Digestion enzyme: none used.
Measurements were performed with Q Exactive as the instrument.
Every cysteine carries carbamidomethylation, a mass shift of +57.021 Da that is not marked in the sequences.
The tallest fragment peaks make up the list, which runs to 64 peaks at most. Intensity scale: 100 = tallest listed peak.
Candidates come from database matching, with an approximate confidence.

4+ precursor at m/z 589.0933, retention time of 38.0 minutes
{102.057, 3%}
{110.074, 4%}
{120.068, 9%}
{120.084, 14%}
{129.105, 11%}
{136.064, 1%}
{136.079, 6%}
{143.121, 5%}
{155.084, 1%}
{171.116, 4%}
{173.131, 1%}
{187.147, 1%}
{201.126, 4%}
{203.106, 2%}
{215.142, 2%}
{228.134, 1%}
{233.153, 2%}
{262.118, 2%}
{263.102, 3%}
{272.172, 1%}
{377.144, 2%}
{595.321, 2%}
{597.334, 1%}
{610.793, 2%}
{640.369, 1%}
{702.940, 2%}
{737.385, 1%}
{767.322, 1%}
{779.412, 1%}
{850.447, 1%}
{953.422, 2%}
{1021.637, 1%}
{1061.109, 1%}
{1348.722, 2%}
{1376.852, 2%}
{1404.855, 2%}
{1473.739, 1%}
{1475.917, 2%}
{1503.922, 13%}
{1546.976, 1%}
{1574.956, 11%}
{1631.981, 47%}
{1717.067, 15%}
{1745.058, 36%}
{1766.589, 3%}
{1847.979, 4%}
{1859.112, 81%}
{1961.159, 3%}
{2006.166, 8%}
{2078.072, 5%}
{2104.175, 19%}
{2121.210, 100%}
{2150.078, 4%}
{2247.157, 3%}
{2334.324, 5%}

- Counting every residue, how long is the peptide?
  Length: 21 residues.

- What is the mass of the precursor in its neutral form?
  With 1.00728 as the proton mass, (m/z − 1.00728) × 4 = 2352.344 Da.

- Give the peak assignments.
  233.153 y2, 850.447 y8, 215.142 b2, 1021.637 b9, 1404.855 b12, 702.940 b12^2, 1503.922 b13, 1574.956 b14, 1631.981 b15, 1745.058 b16, 1859.112 b17, 2006.166 b18, 2121.210 b19, 1061.109 b19^2, 2104.175 b19-NH3, 187.147 a2, 1546.976 a14, 1717.067 a16, 228.134 internal-QV, 262.118 internal-NF, 263.102 internal-FD, 377.144 internal-NFD, 110.074 imm H, 120.084 imm F

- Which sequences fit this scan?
  TLRKVKSAHRQVVAGLNFDIT 99%

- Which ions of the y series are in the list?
  y2 and y8.

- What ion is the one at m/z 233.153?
  m/z 233.153 is labelled y2, which refers to the last 2 residues (IT), charge 1+.

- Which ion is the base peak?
  m/z 2121.210 is identified as b19, representing the first 19 residues (TLRKVKSAHRQVVAGLNFD), charge 1+.

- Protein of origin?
  Kininogen-1 (Kng1, O08677), residues 177 to 197.